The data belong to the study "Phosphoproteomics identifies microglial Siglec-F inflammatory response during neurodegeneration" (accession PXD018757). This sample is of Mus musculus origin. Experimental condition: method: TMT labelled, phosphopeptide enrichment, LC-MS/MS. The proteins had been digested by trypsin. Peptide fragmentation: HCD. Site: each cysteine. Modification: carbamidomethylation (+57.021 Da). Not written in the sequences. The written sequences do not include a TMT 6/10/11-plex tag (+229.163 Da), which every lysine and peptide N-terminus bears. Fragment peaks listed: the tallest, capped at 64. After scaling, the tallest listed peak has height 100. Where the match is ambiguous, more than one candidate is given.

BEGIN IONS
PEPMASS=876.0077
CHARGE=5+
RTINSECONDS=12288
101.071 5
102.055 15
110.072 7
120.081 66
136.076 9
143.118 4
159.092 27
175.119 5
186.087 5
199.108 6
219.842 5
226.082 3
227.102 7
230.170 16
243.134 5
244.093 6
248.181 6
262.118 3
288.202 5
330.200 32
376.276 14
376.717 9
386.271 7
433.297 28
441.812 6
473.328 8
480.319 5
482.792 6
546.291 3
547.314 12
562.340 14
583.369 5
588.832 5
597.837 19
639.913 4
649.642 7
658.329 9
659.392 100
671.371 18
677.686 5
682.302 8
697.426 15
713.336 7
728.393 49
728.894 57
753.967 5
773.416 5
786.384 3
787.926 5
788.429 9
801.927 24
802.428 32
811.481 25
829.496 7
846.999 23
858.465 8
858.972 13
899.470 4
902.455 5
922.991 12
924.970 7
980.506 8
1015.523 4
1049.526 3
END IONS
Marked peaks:
| m/z | ion |
|---|---|
| 376.28 | y1+ +K |
| 433.30 | y2+ +G |
| 562.34 | y3+ +E |
| 659.39 | y4+ +P |
| 330.20 | y4++ |
| 829.50 | y6+ +GI |
| 386.27 | b1+ +R |
| 376.72 | b5++ |
| 482.79 | b7++ +VL |
| 547.31 | b8++ +E |
| 597.84 | b9++ +T |
| 671.37 | b10++ +F |
| 728.39 | b11++ +N |
| 801.93 | b12++ +F |
| 858.47 | b13++ +L |
| 922.99 | b14++ +E |
| 1015.52 | b16++ +NA |
| 811.48 | y6-H2O+ |
| 588.83 | b9-H2O++ |
| 186.09 | int. NA |
| 199.11 | int. PE-CO |
| 226.08 | int. EN-H2O |
| 227.10 | int. PE |
| 243.13 | int. LE |
| 244.09 | int. EN |
| 262.12 | int. FN |
| 102.06 | imm E |
| 120.08 | imm F |
| 230.17 | intact tag |
| 728.89 | b11++ isotope |
| 802.43 | b12++ isotope |
| 858.97 | b13++ isotope |
Interpretation: RPPGDVLETFNFLENADDS[Phospho]DEEENDM[Oxidation]IEGIPEGK (high)
PTMs: phosphorylation on S19 and oxidation on M26; Formula: C178[13C]8H286N43[15N]2O72PS; Error: +5.8 ppm; Cleavages seen: 16 of 33; Taxon: Mus musculus; Stretches of unproven order: P2-D5, V6-L7, N15-A16, D17-E28, G29-I30